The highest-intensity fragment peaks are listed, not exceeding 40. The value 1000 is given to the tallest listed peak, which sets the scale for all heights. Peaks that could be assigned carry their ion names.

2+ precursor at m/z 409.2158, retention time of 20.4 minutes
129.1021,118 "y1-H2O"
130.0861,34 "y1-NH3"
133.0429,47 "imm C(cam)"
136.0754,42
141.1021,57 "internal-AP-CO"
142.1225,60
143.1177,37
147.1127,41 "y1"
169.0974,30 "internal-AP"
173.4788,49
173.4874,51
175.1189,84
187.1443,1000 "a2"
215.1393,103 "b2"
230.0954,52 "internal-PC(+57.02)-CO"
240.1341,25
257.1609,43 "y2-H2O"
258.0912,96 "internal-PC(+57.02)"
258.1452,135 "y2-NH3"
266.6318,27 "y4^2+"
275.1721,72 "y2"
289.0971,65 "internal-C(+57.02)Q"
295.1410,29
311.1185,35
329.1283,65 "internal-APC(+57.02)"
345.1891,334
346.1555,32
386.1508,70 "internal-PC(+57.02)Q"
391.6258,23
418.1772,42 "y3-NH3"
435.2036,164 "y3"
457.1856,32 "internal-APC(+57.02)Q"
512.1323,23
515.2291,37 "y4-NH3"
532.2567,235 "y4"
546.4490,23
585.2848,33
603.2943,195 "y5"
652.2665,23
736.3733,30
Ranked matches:
1) TIAPC(+57.02)QK: 0.99
Mods: carbamidomethylation on C5 | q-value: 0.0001 | Protein: Stress-70 protein, mitochondrial (HSPA9, P38646) | Protein's organism: Homo sapiens | Residues whose order the peaks leave open: T1-I2

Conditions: The sample was sourced from Homo sapiens. GFP-Trap capture from RIPA lysates; TCEP/CAA reduction-alkylation, trypsin digestion; nanoLC on Acclaim PepMap C18 (50 cm), 98 min gradient; Orbitrap Fusion Tribrid, DDA; Byonic search for phosphosites. The protein sample was treated with trypsin for digestion. Instrument: Orbitrap Fusion.